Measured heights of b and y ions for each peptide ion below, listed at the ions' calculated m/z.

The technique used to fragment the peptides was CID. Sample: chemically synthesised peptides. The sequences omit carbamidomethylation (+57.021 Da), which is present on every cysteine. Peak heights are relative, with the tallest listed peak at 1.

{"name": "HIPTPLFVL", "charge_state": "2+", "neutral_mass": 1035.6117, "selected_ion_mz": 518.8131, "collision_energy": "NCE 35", "masses": [231.170, 378.239, 403.732, 449.251, 453.266, 588.376, 659.388, 806.456, 905.524], "heights": [0.060, 0.010, 0.120, 0.030, 1.000, 0.030, 0.030, 0.180, 0.040], "annotation": ["y2", "y3", "b7++", "b4", "b8++", "y5", "b6", "b7", "b8"]}

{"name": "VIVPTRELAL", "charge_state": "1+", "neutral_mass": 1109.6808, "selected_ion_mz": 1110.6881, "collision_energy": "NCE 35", "masses": [409.281, 510.329, 601.367, 666.430, 702.414, 795.472, 799.467, 898.536, 908.556, 979.594, 1011.620], "heights": [0.040, 0.020, 0.060, 0.310, 0.040, 0.420, 0.520, 0.210, 0.310, 1.000, 0.040], "annotation": ["b4", "b5", "y5", "b6", "y6", "b7", "y7", "y8", "b8", "b9", "y9"]}

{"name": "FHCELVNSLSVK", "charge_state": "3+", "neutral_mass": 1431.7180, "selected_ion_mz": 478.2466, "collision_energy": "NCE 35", "masses": [285.135, 324.190, 333.213, 344.150, 373.724, 393.684, 430.266, 445.165, 446.297, 450.705, 494.221, 533.329, 550.763, 574.208, 574.803, 594.279, 643.814, 647.372, 687.292, 746.441, 786.360], "heights": [0.020, 0.240, 0.080, 0.240, 0.110, 0.780, 0.020, 0.020, 0.110, 0.160, 0.070, 0.190, 0.060, 0.090, 0.040, 0.040, 0.020, 1.000, 0.420, 0.110, 0.150], "annotation": ["b2", "y6++", "y3", "b5++", "y7++", "b6++", "y8++", "b3", "y4", "b7++", "b8++", "y5", "b9++", "b4", "y10++", "b10++", "b11++", "y6", "b5", "y7", "b6"]}

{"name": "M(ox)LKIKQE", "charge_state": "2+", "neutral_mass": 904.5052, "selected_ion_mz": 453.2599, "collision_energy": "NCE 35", "masses": [148.060, 259.153, 261.127, 276.119, 323.200, 379.733, 389.222, 404.214, 502.306, 517.298, 630.401, 645.393, 758.459], "heights": [0.056, 0.389, 0.278, 0.222, 0.111, 1.000, 0.611, 0.556, 0.556, 0.667, 0.944, 0.667, 0.167], "annotation": ["y1", "y4++", "b2", "y2", "y5++", "b6++", "b3", "y3", "b4", "y4", "b5", "y5", "b6"]}

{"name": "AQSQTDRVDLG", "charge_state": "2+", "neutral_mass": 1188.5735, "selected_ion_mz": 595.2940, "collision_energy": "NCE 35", "masses": [189.123, 200.103, 287.135, 304.150, 403.219, 415.194, 443.723, 495.746, 501.236, 516.241, 557.778, 559.320, 559.775, 631.268, 674.347, 775.394, 787.369, 886.438, 903.453, 990.485, 1001.465], "heights": [0.050, 0.070, 0.020, 0.030, 0.020, 0.020, 0.010, 0.030, 0.290, 0.010, 1.000, 0.040, 0.020, 0.020, 0.050, 0.080, 0.070, 0.180, 0.050, 0.300, 0.210], "annotation": ["y2", "b2", "b3", "y3", "y4", "b4", "b8++", "y9++", "b9++", "b5", "b10++", "y5", "y10++", "b6", "y6", "y7", "b7", "b8", "y8", "y9", "b9"]}

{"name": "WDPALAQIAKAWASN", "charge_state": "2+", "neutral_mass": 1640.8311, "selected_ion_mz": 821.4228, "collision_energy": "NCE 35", "masses": [291.130, 302.114, 374.193, 470.203, 477.209, 530.283, 548.246, 583.287, 586.825, 654.325, 670.870, 676.341, 711.880, 728.383, 747.378, 755.396, 782.383, 860.462, 895.467, 966.504, 988.521, 1059.558, 1094.599, 1165.636, 1172.642, 1243.679, 1340.732, 1351.716, 1422.753, 1509.785], "heights": [0.130, 0.010, 0.030, 0.030, 0.100, 0.030, 0.090, 0.270, 0.020, 0.290, 0.940, 0.470, 0.510, 0.060, 0.540, 1.000, 0.180, 0.200, 0.330, 0.290, 0.210, 0.310, 0.190, 0.350, 0.080, 0.010, 0.050, 0.690, 0.180, 0.020], "annotation": ["y3", "b2", "y7++", "b4", "y4", "y10++", "y5", "b5", "y11++", "b6", "y13++", "y6", "b13++", "y14++", "y7", "b14++", "b7", "y8", "b8", "b9", "y9", "y10", "b10", "b11", "y11", "y12", "y13", "b12", "b13", "b14"]}

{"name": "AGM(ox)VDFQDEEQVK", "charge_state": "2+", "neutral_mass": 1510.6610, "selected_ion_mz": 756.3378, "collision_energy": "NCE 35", "masses": [246.181, 276.101, 374.240, 375.170, 490.197, 503.282, 618.791, 632.325, 637.265, 692.308, 720.819, 747.352, 765.324, 875.411, 880.351, 1009.393, 1022.479, 1137.506, 1138.436, 1236.574, 1266.494, 1365.563], "heights": [0.050, 0.170, 0.080, 0.110, 0.230, 0.200, 0.020, 0.210, 0.230, 0.310, 0.090, 0.820, 0.060, 0.500, 0.130, 0.100, 0.750, 1.000, 0.430, 0.400, 0.130, 0.300], "annotation": ["y2", "b3", "y3", "b4", "b5", "y4", "y10++", "y5", "b6", "y11++", "y12++", "y6", "b7", "y7", "b8", "b9", "y8", "y9", "b10", "y10", "b11", "b12"]}

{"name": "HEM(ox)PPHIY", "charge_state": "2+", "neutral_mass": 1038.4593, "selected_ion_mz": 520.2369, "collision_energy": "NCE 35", "masses": [182.081, 267.109, 295.165, 373.158, 387.186, 414.144, 429.700, 432.224, 451.707, 511.197, 529.277, 608.250, 626.330, 745.309, 773.365, 858.393, 902.408], "heights": [0.240, 0.060, 0.080, 1.000, 0.010, 0.060, 0.760, 0.020, 0.050, 0.370, 0.010, 0.030, 0.130, 0.310, 0.150, 0.030, 0.080], "annotation": ["y1", "b2", "y2", "b6++", "y6++", "b3", "b7++", "y3", "y7++", "b4", "y4", "b5", "y5", "b6", "y6", "b7", "y7"]}

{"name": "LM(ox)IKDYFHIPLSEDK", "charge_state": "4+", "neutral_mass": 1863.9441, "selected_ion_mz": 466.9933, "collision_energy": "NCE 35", "masses": [147.113, 239.611, 251.657, 261.127, 262.140, 309.170, 344.679, 355.513, 374.211, 390.702, 391.182, 393.207, 401.221, 416.880, 425.558, 455.222, 478.214, 492.264, 497.921, 502.306, 532.765, 535.278, 543.285, 573.620, 584.627, 589.307, 591.298, 617.333, 624.817, 637.834, 682.330, 688.351, 694.376, 737.892, 746.378, 802.920, 927.464, 1064.523], "heights": [0.030, 0.030, 0.020, 0.070, 0.160, 0.020, 1.000, 0.040, 0.060, 0.020, 0.050, 0.140, 0.070, 0.050, 0.090, 0.050, 0.310, 0.060, 0.010, 0.010, 0.960, 0.210, 0.060, 0.020, 0.220, 0.660, 0.090, 0.030, 0.040, 0.180, 0.040, 0.330, 0.160, 0.040, 0.020, 0.020, 0.020, 0.010], "annotation": ["y1", "y4++", "b4++", "b2", "y2", "b5++", "y6++", "b8+++", "b3", "b6++", "y3", "b9+++", "y7++", "y10+++", "b10+++", "y11+++", "y4", "b12+++", "y12+++", "b4", "b8++", "b13+++", "y9++", "b14+++", "y14+++", "b9++", "y5", "b5", "y10++", "b10++", "y11++", "y6", "b11++", "b12++", "y12++", "y13++", "b7", "b8"]}

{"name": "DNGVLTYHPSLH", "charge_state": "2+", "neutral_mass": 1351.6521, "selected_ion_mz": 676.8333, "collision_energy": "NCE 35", "masses": [230.077, 269.161, 287.099, 356.193, 386.167, 427.711, 450.714, 453.246, 484.253, 499.251, 533.788, 542.757, 562.298, 590.305, 599.299, 600.299, 619.320, 753.368, 763.362, 854.416, 900.421, 967.500, 997.474, 1066.568, 1084.506, 1123.589, 1197.590], "heights": [0.090, 0.090, 0.170, 0.060, 0.160, 0.030, 0.020, 0.460, 0.140, 0.060, 0.120, 0.020, 0.190, 0.310, 0.040, 0.080, 0.270, 0.380, 0.060, 0.730, 0.330, 1.000, 0.020, 0.050, 0.020, 0.040, 0.180], "annotation": ["b2", "y2", "b3", "y3", "b4", "y7++", "b8++", "y4", "y8++", "b5", "y9++", "b10++", "y10++", "y5", "b11++", "b6", "y11++", "y6", "b7", "y7", "b8", "y8", "b9", "y9", "b10", "y10", "b11"]}

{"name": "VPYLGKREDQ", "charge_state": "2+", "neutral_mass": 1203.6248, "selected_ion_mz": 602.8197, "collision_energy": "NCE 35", "masses": [197.128, 262.103, 360.192, 423.227, 472.272, 473.276, 504.759, 529.785, 530.297, 547.247, 553.285, 658.392, 675.342, 732.363, 814.493, 845.448, 943.536, 1008.511, 1058.563, 1105.564], "heights": [0.030, 0.020, 0.070, 0.030, 0.020, 0.060, 0.260, 0.500, 0.160, 0.070, 1.000, 0.030, 0.040, 0.300, 0.020, 0.150, 0.020, 0.130, 0.080, 0.010], "annotation": ["b2", "y2", "b3", "y7++", "b8++", "b4", "y8++", "b9++", "b5", "y4", "y9++", "b6", "y5", "y6", "b7", "y7", "b8", "y8", "b9", "y9"]}

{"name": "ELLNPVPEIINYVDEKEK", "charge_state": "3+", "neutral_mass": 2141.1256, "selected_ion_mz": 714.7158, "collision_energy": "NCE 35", "masses": [243.134, 470.261, 648.320, 738.883, 788.417, 836.943, 893.965, 950.507], "heights": [0.010, 0.020, 0.010, 0.130, 0.030, 1.000, 0.210, 0.130], "annotation": ["b2", "b4", "y5", "y12++", "y13++", "y14++", "y15++", "y16++"]}

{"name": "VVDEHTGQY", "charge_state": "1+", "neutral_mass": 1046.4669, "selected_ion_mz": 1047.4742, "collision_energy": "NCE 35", "masses": [468.209, 580.273, 605.268, 681.320, 734.310, 738.342, 849.337, 866.400], "heights": [0.030, 0.270, 0.230, 0.440, 0.210, 0.150, 0.250, 1.000], "annotation": ["y4", "b5", "y5", "b6", "y6", "b7", "y7", "b8"]}

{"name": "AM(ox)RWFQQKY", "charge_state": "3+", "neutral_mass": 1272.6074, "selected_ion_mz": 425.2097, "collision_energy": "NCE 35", "masses": [155.592, 182.081, 188.094, 219.080, 281.134, 283.650, 310.176, 354.668, 357.184, 375.181, 418.697, 438.235, 450.224, 482.727, 528.275, 546.774, 561.260, 566.293, 601.792, 708.329, 713.362, 836.387, 964.446], "heights": [0.030, 0.373, 0.030, 0.104, 0.284, 0.090, 0.164, 0.657, 0.119, 0.104, 0.045, 0.313, 0.075, 0.104, 1.000, 0.269, 0.224, 0.552, 1.000, 0.149, 0.149, 0.060, 0.090], "annotation": ["y2++", "y1", "b3++", "b2", "b4++", "y4++", "y2", "b5++", "y5++", "b3", "b6++", "y3", "y6++", "b7++", "y7++", "b8++", "b4", "y4", "y8++", "b5", "y5", "b6", "b7"]}